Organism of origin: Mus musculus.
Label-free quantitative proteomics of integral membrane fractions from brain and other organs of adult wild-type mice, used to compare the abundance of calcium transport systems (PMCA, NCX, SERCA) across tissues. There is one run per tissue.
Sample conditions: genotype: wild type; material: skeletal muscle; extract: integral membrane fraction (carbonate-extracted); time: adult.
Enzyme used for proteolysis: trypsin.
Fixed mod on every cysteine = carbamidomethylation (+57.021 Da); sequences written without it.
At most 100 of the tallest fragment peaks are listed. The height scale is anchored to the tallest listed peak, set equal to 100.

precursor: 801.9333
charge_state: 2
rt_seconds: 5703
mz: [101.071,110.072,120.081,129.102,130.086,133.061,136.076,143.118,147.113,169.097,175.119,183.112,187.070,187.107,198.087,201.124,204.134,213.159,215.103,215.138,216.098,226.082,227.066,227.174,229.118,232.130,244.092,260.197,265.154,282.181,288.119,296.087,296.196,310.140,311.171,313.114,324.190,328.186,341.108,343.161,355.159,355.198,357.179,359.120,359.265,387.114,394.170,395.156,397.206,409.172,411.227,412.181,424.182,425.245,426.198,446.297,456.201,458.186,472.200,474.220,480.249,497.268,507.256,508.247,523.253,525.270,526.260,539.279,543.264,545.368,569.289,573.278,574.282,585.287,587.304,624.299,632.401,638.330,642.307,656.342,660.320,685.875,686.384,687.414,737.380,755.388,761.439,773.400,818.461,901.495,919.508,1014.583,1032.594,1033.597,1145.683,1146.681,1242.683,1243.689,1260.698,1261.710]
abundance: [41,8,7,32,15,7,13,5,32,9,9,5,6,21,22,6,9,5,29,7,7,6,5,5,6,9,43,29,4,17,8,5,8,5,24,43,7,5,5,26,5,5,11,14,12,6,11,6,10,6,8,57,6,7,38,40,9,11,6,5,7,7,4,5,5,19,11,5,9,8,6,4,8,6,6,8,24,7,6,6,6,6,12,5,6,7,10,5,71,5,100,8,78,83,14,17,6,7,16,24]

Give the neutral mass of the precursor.
The calculation (m/z − 1.00728) × 2 returns 1601.852 Da.

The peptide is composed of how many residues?
It has 15 residues.

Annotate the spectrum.
ion	m/z
y1 +K	147.113
y2 +I	260.197
y3 +V	359.265
y4 +S	446.297
y5 +V	545.368
y6 +S	632.401
y7 +E	761.439
y8 +G	818.461
y9 +T	919.508
y10 +L	1032.594
y11 +I	1145.683
y12 +S[Formyl]	1260.698
b2 +VD	215.103
b3 +Q	343.161
b4 +S[Formyl]	458.186
y1-18	129.102
y1-17	130.086
y9-18	901.495
y10-18	1014.583
y12-18	1242.683
y13-18^2	685.875
a2	187.107
internal-TGE	288.119
internal-DQS[Formyl]-18	341.108
internal-QS[Formyl]I	357.179
internal-DQS[Formyl]	359.120
internal-DQS[Formyl]I	472.200
immonium Q	101.071
y10 isotope	1033.597
y11 isotope	1146.681
y12-18 isotope	1243.689
y12 isotope	1261.710

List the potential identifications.
VDQS[Formyl]ILTGESVSVIK
Match confidence: 90%

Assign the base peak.
The m/z 919.508 peak is y9, meaning the last 9 residues (TGESVSVIK), charge 1+.

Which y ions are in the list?
y1, y2, y3, y4, y5, y6, y7, y8, y9, y10, y11 and y12.

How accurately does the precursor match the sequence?
Theory gives m/z 801.9329; the error is then +0.5 ppm.

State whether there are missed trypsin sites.
No.